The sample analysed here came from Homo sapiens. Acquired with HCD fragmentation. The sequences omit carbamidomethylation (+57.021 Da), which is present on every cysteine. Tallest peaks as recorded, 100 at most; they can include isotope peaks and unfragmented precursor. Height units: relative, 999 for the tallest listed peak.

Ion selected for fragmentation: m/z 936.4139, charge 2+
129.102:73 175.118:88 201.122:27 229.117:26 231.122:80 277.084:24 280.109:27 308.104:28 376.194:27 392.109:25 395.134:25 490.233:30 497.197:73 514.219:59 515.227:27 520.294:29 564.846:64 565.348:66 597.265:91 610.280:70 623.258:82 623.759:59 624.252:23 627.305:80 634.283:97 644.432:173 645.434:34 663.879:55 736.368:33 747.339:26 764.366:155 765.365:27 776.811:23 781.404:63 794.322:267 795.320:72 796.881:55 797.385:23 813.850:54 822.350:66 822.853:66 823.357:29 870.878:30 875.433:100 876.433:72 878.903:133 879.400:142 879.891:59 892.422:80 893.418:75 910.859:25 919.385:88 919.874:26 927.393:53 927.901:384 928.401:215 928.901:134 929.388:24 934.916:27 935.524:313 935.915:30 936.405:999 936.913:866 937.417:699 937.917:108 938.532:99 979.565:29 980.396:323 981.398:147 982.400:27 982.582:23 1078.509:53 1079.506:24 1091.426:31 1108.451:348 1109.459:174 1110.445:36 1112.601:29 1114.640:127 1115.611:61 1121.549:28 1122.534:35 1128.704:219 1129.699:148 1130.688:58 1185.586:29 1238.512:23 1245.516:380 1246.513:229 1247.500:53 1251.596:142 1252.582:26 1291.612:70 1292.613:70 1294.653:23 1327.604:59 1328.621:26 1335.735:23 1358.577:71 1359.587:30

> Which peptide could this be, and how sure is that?
DLGNNIHQWCGSNSNR
Match confidence: near certain
Also possible: none

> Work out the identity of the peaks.
175.118 is y1, 376.194 is y3, 490.233 is y4, 634.283 is y6, 794.322 is y7, 980.396 is y8, 1108.451 is y9, 1245.516 is y10, 623.258 is y10(2+), 1358.577 is y11, 822.350 is y14(2+), 878.903 is y15(2+), 229.117 is b2, 514.219 is b5, 627.305 is b6, 764.366 is b7, 892.422 is b8, 1078.509 is b9, 1238.512 is b10, 1091.426 is y9-NH3, 813.850 is y14-NH3(2+), 497.197 is b5-NH3, 610.280 is b6-NH3, 747.339 is b7-NH3, 201.122 is a2, 736.368 is a7, 927.393 is parent-H2O(2+), 927.901 is parent-NH3(2+), 936.405 is parent(2+), 515.227 is b5 13C, 623.759 is y10(2+) 13C, 765.365 is b7 13C, 795.320 is y7 13C, 822.853 is y14(2+) 13C, 823.357 is y14(2+) 13C2, 879.400 is y15(2+) 13C, 893.418 is b8 13C, 928.401 is parent-NH3(2+) 13C, 928.901 is parent-NH3(2+) 13C2, 936.913 is parent(2+) 13C, 937.417 is parent(2+) 13C2, 937.917 is parent(2+) 13C3, 981.398 is y8 13C, 982.400 is y8 13C2, 1079.506 is b9 13C, 1109.459 is y9 13C, 1246.513 is y10 13C, 1359.587 is y11 13C